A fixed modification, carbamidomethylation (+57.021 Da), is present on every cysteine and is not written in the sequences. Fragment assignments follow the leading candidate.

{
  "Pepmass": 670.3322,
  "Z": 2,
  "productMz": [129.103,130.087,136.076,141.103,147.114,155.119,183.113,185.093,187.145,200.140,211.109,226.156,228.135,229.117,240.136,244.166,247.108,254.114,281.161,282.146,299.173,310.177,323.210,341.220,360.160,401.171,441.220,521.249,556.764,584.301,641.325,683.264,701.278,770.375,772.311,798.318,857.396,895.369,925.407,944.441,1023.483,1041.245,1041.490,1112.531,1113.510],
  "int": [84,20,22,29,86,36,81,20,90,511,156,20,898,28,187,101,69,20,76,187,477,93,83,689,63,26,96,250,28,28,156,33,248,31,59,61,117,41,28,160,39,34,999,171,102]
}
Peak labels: 129.103 y1-H2O, 130.087 y1-NH3, 147.114 y1, 185.093 int PS, 200.140 a2, 211.109 b2-NH3, 226.156 y2-H2O, 228.135 b2, 244.166 y2, 281.161 b3-H2O, 282.146 b3-NH3, 299.173 b3, 323.210 y3-H2O, 341.220 y3, 401.171 int PSSE, 521.249 y11++, 556.764 y12++, 584.301 y6, 641.325 y7, 770.375 y8, 857.396 y9, 944.441 y10, 1023.483 y11-H2O, 1041.490 y11, 1112.531 y12
Leading candidate: NLAPSSEGGGEPPK
Chance of being right: 99%
Other possibilities: none found
Share of listed intensity explained: 79% | Cleavages seen: 10 of 13 | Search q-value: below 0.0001 | Measured neutral mass: 1338.650 Da

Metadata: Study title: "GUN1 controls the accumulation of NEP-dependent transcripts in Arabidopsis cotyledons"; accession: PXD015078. The sample was sourced from Arabidopsis thaliana. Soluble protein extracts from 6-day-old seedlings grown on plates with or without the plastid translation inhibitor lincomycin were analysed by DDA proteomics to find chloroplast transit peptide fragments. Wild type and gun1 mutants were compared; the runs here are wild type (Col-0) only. Experimental condition: strain: Col-0; genotype: wild type; material: seedlings (cotyledons); treatment: lincomycin; time: 6 days after sowing; extract: soluble protein fraction. Cleaved with trypsin. MS used: Q Exactive.